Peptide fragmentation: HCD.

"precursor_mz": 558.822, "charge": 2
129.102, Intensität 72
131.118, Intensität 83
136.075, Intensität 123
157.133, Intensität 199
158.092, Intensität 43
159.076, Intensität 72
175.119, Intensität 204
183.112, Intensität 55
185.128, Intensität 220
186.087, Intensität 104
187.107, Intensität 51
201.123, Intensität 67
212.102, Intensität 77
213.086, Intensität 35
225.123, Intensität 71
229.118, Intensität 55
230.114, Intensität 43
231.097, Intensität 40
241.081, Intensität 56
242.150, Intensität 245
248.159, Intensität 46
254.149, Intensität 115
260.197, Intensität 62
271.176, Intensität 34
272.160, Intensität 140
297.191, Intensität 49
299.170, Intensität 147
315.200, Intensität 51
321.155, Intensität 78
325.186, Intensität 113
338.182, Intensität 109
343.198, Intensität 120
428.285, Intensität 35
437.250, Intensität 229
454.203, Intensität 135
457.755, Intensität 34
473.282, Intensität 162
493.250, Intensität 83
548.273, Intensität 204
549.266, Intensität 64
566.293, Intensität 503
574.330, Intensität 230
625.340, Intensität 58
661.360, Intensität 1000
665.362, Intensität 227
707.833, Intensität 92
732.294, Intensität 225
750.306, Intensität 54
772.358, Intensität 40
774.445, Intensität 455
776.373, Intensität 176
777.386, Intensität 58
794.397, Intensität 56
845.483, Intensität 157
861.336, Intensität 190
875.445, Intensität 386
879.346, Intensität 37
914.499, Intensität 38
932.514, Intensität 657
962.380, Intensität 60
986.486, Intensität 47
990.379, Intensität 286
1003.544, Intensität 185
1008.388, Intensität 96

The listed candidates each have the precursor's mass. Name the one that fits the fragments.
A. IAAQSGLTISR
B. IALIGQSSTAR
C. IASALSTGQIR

C, namely IASALSTGQIR. Ion matches (b and y): 4 for A, 4 for B and 11 for C.

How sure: very strong, 99%
Explained peaks: 157.133 (a2), 158.092 (y1-NH3), 159.076 (int. AS), 175.119 (y1), 183.112 (int. LS-H2O), 185.128 (b2), 186.087 (int. GQ), 201.123 (int. LS), 212.102 (int. ASA-H2O), 230.114 (int. ASA), 242.150 (int. QI), 254.149 (b3-H2O), 271.176 (y2-NH3), 272.160 (b3), 299.170 (int. GQI), 315.200 (a4), 325.186 (b4-H2O), 343.198 (b4), 457.755 (y9-H2O²⁺), 473.282 (y4), 574.330 (y5), 661.360 (y6), 774.445 (y7), 845.483 (y8), 914.499 (y9-H2O), 932.514 (y9), 1003.544 (y10)